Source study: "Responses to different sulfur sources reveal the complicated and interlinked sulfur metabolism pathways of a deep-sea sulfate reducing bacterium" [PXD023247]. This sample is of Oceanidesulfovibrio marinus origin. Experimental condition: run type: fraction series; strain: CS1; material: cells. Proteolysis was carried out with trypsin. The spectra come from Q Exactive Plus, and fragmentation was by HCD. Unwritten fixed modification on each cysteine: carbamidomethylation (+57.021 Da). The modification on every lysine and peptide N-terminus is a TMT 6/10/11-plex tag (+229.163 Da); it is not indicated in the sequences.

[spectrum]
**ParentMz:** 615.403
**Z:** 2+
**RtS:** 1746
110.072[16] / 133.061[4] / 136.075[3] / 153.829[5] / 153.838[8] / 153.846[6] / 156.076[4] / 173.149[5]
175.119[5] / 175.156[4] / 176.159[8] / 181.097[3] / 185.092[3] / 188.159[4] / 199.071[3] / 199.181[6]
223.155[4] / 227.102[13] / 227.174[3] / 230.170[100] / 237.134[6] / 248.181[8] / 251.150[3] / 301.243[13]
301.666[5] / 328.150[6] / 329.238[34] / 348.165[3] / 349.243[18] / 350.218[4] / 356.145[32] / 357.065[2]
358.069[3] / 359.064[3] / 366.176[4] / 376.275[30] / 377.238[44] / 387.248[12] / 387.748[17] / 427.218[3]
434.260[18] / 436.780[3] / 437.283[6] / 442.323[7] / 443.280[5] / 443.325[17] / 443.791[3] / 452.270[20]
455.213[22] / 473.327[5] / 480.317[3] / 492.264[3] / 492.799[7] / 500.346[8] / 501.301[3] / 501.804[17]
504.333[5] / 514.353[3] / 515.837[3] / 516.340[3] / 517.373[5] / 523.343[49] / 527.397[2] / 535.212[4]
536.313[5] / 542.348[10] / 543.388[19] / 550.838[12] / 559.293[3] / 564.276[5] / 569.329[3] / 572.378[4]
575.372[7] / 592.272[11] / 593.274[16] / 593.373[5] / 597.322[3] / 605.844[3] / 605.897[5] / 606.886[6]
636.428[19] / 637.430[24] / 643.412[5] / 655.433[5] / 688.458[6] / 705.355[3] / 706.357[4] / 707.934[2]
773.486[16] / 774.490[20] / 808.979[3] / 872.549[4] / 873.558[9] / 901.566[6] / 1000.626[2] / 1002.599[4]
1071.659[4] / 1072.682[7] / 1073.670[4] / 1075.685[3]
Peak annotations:
376.275 → y1
504.333 → y2
575.372 → y3
688.458 → y4
901.566 → y6
329.238 → b1
443.280 → b2
542.348 → b3
655.433 → b4
301.243 → a1
514.353 → a3
606.886 → precursor-NH3²⁺
230.170 → whole tag
Putative IDs:
1) VNVIAQK | 0.75
2) something else | 0.25